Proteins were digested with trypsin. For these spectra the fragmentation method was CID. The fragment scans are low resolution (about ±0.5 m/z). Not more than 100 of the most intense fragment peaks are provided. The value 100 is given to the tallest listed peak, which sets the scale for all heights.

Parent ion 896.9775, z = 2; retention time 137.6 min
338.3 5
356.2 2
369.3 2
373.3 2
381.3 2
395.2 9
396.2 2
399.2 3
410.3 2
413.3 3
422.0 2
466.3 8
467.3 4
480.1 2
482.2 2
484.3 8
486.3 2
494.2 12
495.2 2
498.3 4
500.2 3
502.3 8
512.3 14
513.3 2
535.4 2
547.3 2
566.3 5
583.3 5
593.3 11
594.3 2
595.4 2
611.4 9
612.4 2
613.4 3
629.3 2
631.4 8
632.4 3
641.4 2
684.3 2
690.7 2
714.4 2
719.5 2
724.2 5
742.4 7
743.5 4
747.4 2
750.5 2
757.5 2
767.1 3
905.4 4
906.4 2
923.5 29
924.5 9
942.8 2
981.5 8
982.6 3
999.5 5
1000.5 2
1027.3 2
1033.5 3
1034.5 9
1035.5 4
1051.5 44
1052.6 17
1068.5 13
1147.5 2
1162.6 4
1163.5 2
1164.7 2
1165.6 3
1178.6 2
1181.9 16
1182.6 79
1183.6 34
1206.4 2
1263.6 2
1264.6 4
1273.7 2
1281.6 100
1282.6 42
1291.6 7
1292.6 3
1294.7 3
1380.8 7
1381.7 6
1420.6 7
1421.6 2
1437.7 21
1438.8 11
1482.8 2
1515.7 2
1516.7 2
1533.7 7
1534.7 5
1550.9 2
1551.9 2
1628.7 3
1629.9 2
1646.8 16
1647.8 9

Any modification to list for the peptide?
No.

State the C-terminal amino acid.
Lysine [K].

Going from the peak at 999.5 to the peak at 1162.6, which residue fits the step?
The gap is 163.1, which matches tyrosine (Y), residue mass 163.1.

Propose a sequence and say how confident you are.
ELLGVVMQEYEEIIK 99%

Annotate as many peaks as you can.
1281.6 → y10
1182.6 → y9
1051.5 → y8
1282.6 → y10 M+1
1183.6 → y9 M+1
923.5 → y7
1437.7 → y12
1052.6 → y8 M+1
1646.8 → b14
512.3 → b5
494.2 → b5-H2O
1438.8 → y12 M+1
593.3 → b6-H2O
924.5 → y7 M+1
1034.5 → y8-NH3
611.4 → b6
1647.8 → b14 M+1
395.2 → b4-H2O
484.3 → a5 or y4-H2O
631.4 → y5
502.3 → y4
981.5 → b9-H2O
742.4 → b7
1380.8 → y11
1291.6 → b11
1381.7 → y11 M+1
338.3 → b3-H2O
999.5 → b9
1264.6 → y10-NH3
905.4 → y7-H2O
1035.5 → y8-NH3 M+1
743.5 → b7 M+1
1162.6 → b10
1292.6 → b11 M+1
1033.5 → y8-H2O
613.4 → y5-H2O
1165.6 → y9-NH3
413.3 → b4
632.4 → y5 M+1
1000.5 → b9 M+1
1550.9 → y13
373.3 → y3
641.4 → y10^2
1515.7 → b13-H2O
714.4 → a7
719.5 → y12^2
396.2 → b4-H2O M+1
1163.5 → b10 M+1
612.4 → b6 M+1
594.3 → b6-H2O M+1
513.3 → b5 M+1
1551.9 → y13 M+1
495.2 → b5-H2O M+1

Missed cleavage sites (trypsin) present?
No.

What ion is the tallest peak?
The ion observed at m/z 1281.6 is y10. It represents the last 10 residues (VMQEYEEIIK), charge 1+.